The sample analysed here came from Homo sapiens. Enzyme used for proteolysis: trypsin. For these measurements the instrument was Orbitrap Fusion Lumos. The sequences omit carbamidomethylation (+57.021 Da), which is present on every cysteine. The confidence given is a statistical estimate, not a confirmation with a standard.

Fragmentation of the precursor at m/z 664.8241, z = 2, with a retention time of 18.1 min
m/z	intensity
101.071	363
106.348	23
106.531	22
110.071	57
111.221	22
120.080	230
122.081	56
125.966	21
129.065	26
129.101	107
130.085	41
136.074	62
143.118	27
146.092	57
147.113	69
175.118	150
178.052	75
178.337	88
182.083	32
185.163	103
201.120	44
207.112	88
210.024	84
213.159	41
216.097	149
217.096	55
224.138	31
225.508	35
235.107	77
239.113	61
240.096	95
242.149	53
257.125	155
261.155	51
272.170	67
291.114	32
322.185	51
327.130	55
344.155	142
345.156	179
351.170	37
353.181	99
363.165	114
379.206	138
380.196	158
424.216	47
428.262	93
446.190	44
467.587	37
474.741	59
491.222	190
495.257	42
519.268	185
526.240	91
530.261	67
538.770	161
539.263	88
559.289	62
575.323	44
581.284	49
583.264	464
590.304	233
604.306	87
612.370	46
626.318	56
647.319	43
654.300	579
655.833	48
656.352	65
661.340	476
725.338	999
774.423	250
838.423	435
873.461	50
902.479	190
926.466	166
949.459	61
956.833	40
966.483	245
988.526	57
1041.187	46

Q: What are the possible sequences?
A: FSQQLAAGGM[+15.9949]FR
Certainty: 99%

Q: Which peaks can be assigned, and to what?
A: 101.071 is Imm-Q, 120.080 is Imm-F, 129.065 is int(AG), 175.118 is y1, 207.112 is a2, 216.097 is int(SQ), 217.096 is b2-18, 235.107 is b2, 242.149 is int(QL), 257.125 is int(QQ), 322.185 is y2, 344.155 is int(SQQ), 345.156 is b3-18, 363.165 is b3, 491.222 is b4, 519.268 is y5-64, 526.240 is y4, 539.263 is y10-17(2+), 583.264 is y5, 590.304 is y6-64, 604.306 is b5, 654.300 is y6, 661.340 is y7-64, 725.338 is y7, 774.423 is y8-64, 838.423 is y8, 902.479 is y9-64, 949.459 is y9-17, 966.483 is y9

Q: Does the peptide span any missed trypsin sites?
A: Count: 0.